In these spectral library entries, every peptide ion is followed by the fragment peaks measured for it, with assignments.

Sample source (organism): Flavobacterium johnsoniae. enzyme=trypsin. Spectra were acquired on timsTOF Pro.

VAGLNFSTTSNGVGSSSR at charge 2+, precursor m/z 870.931
313.223 Th, 35 <a4>
341.217 Th, 25 <b4>
355.203 Th, 15
370.177 Th, 10
410.235 Th, 20
428.265 Th, 13
436.217 Th, 17 <y4>
438.239 Th, 10 <b5-NH3>
455.262 Th, 35 <b5>
486.241 Th, 10
493.236 Th, 155 <y5>
500.286 Th, 10
503.258 Th, 15
519.258 Th, 14
557.305 Th, 28
574.338 Th, 24
585.302 Th, 44 <b6-NH3>
588.318 Th, 11
592.297 Th, 26 <y6>
602.325 Th, 75 <b6>
644.325 Th, 15
649.325 Th, 79 <y7>
656.304 Th, 10
661.374 Th, 13
672.332 Th, 18 <b7-NH3>
689.374 Th, 14 <b7>
699.818 Th, 16
701.324 Th, 15
703.286 Th, 13
720.365 Th, 11
722.276 Th, 12
725.350 Th, 10
746.367 Th, 16
754.373 Th, 64
763.360 Th, 43 <y8>
773.410 Th, 23
790.411 Th, 25 <b8>
821.398 Th, 17 <y17++>
848.407 Th, 17
850.395 Th, 100 <y9>
852.927 Th, 20
859.450 Th, 11
861.923 Th, 50 <parent-H2O++>
863.422 Th, 13
874.047 Th, 13
874.425 Th, 15 <b9-NH3>
934.425 Th, 16 <y10-NH3>
951.445 Th, 70 <y10>
978.478 Th, 17 <b10>
1039.363 Th, 10
1052.497 Th, 63 <y11>
1078.529 Th, 13
1139.530 Th, 142 <y12>
1150.505 Th, 10
1249.617 Th, 10
1286.593 Th, 53 <y13>
1366.592 Th, 18
1400.625 Th, 30 <y14>
1534.755 Th, 18
1535.758 Th, 23
1705.850 Th, 51
1723.839 Th, 160
1740.858 Th, 1000
1743.842 Th, 81
Est. probability: 0.99

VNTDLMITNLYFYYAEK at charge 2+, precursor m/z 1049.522
347.195 Th, 50 <y3>
348.136 Th, 26
430.196 Th, 83 <b4>
444.209 Th, 73 <int NTDL>
445.203 Th, 23
461.205 Th, 27 <int TDLM>
480.252 Th, 20
499.267 Th, 24
507.258 Th, 22
510.258 Th, 59 <y4>
515.268 Th, 72
526.254 Th, 74 <b5-NH3>
542.267 Th, 20
543.275 Th, 166 <b5>
572.309 Th, 23
575.250 Th, 40
598.326 Th, 33
640.285 Th, 21
646.325 Th, 67
656.329 Th, 79 <y10++>
657.317 Th, 40
660.320 Th, 35
668.746 Th, 22
673.319 Th, 202 <y5>
688.339 Th, 59
759.359 Th, 20
770.384 Th, 65 <b7-NH3>
776.399 Th, 25
787.400 Th, 42 <b7>
788.401 Th, 94
798.498 Th, 52
815.364 Th, 20
820.386 Th, 56 <y6>
822.393 Th, 37
834.483 Th, 20
870.427 Th, 31 <b8-H2O>
888.455 Th, 28 <b8>
890.433 Th, 23
913.926 Th, 23
919.450 Th, 29
934.965 Th, 20
943.974 Th, 69
983.465 Th, 52 <y7>
993.037 Th, 38
1032.489 Th, 50
1040.524 Th, 60 <parent-H2O++>
1041.009 Th, 191 <parent-NH3++>
1042.515 Th, 82
1090.481 Th, 21
1096.533 Th, 106 <y8>
1203.684 Th, 25
1210.567 Th, 109 <y9>
1278.626 Th, 38 <b11>
1311.623 Th, 167 <y10>
1315.805 Th, 33
1316.724 Th, 22
1317.805 Th, 23
1396.722 Th, 21
1424.706 Th, 59 <y11>
1446.831 Th, 24
1723.914 Th, 28
2000.082 Th, 139
2002.095 Th, 266
2099.071 Th, 1000
Est. probability: 0.99